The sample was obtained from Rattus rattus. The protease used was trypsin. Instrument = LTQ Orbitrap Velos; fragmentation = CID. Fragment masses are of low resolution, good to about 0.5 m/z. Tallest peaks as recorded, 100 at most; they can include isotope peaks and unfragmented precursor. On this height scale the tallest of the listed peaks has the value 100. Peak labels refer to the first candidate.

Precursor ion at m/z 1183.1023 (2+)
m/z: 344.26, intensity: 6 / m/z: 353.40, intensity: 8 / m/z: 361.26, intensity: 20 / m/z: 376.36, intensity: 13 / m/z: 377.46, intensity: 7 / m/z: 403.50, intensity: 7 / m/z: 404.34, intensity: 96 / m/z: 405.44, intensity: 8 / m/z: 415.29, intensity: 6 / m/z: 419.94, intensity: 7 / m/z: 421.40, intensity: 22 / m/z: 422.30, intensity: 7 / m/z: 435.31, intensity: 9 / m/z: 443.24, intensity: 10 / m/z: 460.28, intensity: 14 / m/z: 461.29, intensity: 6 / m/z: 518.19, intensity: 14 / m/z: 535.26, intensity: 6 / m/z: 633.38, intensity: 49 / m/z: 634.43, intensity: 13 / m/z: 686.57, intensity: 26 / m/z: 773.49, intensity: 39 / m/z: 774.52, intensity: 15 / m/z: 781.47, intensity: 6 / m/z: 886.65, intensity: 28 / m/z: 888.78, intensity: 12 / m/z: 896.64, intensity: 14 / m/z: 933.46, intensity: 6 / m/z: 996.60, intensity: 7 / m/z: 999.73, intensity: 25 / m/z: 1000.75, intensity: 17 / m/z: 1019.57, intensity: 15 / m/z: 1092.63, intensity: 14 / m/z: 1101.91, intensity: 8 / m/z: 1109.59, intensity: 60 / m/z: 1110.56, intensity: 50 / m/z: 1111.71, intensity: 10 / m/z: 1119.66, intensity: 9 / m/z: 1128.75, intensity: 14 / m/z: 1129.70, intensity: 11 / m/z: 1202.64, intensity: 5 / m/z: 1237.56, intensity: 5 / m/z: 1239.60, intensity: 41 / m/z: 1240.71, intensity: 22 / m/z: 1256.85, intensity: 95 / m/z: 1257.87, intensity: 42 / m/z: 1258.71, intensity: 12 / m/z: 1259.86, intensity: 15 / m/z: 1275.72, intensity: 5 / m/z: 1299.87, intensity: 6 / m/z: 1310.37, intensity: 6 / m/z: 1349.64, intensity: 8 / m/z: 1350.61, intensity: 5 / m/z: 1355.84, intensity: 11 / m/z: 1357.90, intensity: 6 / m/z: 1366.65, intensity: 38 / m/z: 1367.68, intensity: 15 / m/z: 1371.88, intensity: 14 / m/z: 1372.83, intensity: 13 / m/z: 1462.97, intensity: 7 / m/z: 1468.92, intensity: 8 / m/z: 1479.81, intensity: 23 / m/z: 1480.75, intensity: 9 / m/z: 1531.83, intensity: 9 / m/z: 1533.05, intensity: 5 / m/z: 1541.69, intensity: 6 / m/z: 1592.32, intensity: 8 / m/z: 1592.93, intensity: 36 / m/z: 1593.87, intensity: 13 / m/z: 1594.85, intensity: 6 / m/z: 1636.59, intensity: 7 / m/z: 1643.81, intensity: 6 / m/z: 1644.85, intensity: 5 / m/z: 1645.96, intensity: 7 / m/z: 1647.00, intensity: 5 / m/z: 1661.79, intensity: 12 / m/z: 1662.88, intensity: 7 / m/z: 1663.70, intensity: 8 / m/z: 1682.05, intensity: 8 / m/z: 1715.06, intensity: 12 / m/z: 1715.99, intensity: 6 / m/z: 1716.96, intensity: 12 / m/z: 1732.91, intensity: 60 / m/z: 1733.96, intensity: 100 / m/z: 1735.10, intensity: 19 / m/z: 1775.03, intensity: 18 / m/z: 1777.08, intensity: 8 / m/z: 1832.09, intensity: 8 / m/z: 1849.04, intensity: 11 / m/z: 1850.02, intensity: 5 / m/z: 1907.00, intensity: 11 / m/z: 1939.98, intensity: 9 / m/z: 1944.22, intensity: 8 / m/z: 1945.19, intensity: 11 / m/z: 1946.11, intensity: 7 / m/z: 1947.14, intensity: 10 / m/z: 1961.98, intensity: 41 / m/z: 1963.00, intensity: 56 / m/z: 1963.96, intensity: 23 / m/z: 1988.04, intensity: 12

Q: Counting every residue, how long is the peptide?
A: 18 residues in total.

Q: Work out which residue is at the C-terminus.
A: That is arginine (R).

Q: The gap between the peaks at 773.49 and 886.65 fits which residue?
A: The gap equals 113.16 and corresponds to leucine or isoleucine (L/I), which has a residue mass of 113.08.

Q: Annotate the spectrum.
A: 361.26 y3, 460.28 y4, 773.49 y7, 886.65 y8, 999.73 y9, 1128.75 y10, 1256.85 y11, 1371.88 y12, 1531.83 y13, 1645.96 y14, 1732.91 y15, 1961.98 y17, 404.34 b1, 633.38 b3, 1109.59 b7, 1237.56 b8, 1366.65 b9, 1479.81 b10, 1592.93 b11, 344.26 y3-17, 443.24 y4-17, 1092.63 b7-17, 1349.64 b9-17, 1661.79 b12-18, 1775.03 b13-18, 1988.04 b15-17, 376.36 a1, 686.57 y6 or y12^2+, 405.44 b1 isotope, 461.29 y4 isotope, 634.43 b3 isotope, 774.52 y7 isotope, 1000.75 y9 isotope, 1110.56 b7 isotope, 1129.70 y10 isotope, 1257.87 y11 isotope, 1350.61 b9-17 isotope, 1367.68 b9 isotope, 1372.83 y12 isotope, 1480.75 b10 isotope, 1593.87 b11 isotope, 1647.00 y14 isotope, 1963.00 y17 isotope

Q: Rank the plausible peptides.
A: [+304.2054]-VNDSNC[+57.0215]DQELLSLLVDAR 99%

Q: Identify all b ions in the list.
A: b1, b3, b7, b8, b9, b10 and b11.